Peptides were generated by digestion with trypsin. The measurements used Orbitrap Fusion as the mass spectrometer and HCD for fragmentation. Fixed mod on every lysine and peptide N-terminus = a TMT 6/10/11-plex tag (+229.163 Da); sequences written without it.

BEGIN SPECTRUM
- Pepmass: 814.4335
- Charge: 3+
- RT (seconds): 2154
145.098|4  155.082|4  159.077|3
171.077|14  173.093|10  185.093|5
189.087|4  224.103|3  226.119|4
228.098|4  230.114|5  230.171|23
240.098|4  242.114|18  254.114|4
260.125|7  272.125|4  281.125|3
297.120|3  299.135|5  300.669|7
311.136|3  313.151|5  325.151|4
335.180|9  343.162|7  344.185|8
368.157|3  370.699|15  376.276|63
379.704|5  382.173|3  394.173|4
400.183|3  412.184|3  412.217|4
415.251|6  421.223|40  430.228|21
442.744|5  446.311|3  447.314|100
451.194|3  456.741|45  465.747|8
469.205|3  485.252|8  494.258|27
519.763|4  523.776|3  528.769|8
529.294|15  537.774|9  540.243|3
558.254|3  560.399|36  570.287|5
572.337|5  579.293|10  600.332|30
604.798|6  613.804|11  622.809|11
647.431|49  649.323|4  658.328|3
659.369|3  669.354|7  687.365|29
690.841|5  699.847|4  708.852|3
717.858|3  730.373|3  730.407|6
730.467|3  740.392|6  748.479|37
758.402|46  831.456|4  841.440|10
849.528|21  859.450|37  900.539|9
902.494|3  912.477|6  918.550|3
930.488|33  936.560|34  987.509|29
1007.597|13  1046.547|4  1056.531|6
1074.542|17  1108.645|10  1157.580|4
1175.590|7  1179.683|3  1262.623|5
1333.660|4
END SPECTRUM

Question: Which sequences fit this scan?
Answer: GQNASATAGSTSATASTTSLAK
Confidence: near certain
Other contenders: n/a

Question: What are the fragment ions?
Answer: 447.314 y2, 376.276 y1, 647.431 y4, 758.402 b6, 859.450 b7, 748.479 y5, 560.399 y3, 936.560 y7, 930.488 b8, 600.332 b4, 687.365 b5, 987.509 b9, 230.171 cleaved tag, 849.528 y6, 242.114 int. SAT-H2O, 1074.542 b10, 529.294 b3, 171.077 int. ST-H2O, 1007.597 y8, 1108.645 y9, 841.440 b7-H2O, 173.093 int. AT, 669.354 b5-H2O, 1175.590 b11, 260.125 int. SAT, 1056.531 b10-H2O, 912.477 b8-H2O, 730.407 a6, 415.251 b2, 740.392 b6-H2O, 572.337 a4, 230.114 int. ASA, 1262.623 b12, 155.082 int. AT-H2O, 145.098 int. AT-CO, 189.087 int. ST, 831.456 a7, 1333.660 b13, 1046.547 a10, 1157.580 b11-H2O, 918.550 y7-H2O, 902.494 a8, 659.369 a5, 1179.683 y10, 159.077 int. AS, 730.467 y5-H2O

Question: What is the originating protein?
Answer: Mitochondrial proton/calcium exchanger protein (Letm1, P91927), residues 147 to 168.

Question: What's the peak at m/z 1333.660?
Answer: What appears at m/z 1333.660 is b13, namely the first 13 residues (GQNASATAGSTSA), charge 1+.